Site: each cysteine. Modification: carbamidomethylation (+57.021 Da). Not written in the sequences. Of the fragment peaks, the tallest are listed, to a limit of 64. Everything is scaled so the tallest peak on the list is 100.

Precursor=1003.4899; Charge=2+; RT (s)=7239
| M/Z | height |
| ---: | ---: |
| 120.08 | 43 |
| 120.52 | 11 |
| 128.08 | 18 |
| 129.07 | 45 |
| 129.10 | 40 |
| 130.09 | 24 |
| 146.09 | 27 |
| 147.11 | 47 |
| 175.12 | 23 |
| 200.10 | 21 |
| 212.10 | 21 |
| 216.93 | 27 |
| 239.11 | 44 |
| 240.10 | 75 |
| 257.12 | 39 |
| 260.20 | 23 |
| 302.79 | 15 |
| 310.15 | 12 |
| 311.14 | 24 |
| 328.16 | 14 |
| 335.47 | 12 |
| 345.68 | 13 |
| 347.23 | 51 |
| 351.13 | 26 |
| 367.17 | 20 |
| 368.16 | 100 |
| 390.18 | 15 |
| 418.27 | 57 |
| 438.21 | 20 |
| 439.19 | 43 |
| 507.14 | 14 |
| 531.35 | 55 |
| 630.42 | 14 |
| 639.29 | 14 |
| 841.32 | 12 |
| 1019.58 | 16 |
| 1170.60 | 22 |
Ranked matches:
* QQQAQCDQFNQVLASLK 99%
PTMs: only the fixed ones | Formula: C84H136N26O29S | Precursor mass error: -1.7 ppm | Matched intensity: 70% | Bond coverage: 8 of 16 | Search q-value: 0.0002 | Protein's organism: Proteus mirabilis
Assigned peaks: b3-NH3 368.16, b2-NH3 240.10, y4 418.27, y5 531.35, y3 347.23, y1 147.11, b2-H2O 239.11, immonium F 120.08, b4-NH3 439.19, y1-H2O 129.10, b2 257.12, y1-NH3 130.09, y2 260.20, QA internal 200.10, b4-H2O 438.21, b3-H2O 367.17, y9 1019.58, QFN internal 390.18, y6 630.42, QQA internal 328.16, b7-H2O 841.32

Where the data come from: The study covers Candida albicans and Proteus mirabilis HI4320. Peptides were generated by digestion with trypsin. Measurements were performed with Q Exactive HF as the instrument.